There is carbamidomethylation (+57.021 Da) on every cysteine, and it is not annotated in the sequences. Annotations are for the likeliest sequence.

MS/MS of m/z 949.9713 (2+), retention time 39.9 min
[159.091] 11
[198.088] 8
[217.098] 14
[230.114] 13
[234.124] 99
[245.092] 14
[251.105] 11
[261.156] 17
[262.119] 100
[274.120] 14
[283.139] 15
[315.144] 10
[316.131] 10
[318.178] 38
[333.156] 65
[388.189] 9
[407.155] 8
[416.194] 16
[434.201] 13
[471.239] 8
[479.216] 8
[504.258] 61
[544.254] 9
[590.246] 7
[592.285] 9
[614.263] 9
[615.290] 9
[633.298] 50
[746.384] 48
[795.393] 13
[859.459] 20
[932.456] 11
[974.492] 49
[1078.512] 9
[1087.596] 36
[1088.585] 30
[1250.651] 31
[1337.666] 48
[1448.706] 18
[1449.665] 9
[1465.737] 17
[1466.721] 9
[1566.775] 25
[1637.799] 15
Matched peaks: 261.156 (y2 +NK) | 318.178 (y3 +G) | 504.258 (y4 +W) | 633.298 (y5 +E) | 746.384 (y6 +I) | 859.459 (y7 +I) | 974.492 (y8 +D) | 1087.596 (y9 +I) | 1250.651 (y10 +Y) | 1337.666 (y11 +S) | 1465.737 (y12 +Q) | 1566.775 (y13 +T) | 1637.799 (y14 +A) | 262.119 (b2 +NF) | 333.156 (b3 +A) | 434.201 (b4 +T) | 615.290 (y5-H2O) | 1448.706 (y12-NH3) | 245.092 (b2-NH3) | 315.144 (b3-H2O) | 316.131 (b3-NH3) | 416.194 (b4-H2O) | 544.254 (b5-H2O) | 234.124 (a2) | 230.114 (int(TQ)) | 251.105 (int(SY)) | 479.216 (int(SYID)) | 159.091 (W immonium)
Peptide: NFATQSYIDIIEWGNK
Chance of being right: 99%
Mods: none
Formula: C87H127N21O27
Mass error: +3.7 ppm
Explained intensity: 82%
Cleavages seen: 13 of 15
Order not fixed by the main ion series: N1-F2, N15-K16

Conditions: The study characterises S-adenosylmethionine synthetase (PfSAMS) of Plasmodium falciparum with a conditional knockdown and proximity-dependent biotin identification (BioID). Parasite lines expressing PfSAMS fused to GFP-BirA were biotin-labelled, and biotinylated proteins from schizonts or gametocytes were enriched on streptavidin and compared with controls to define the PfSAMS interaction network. Experimental condition: organism: Plasmodium falciparum; strain: NF54; extract: streptavidin pull-down of biotinylated proteins; method: nanoLC-MS/MS Orbitrap Exploris 480 DDA positive mode. Cleavage enzyme: trypsin. Fragmented using HCD.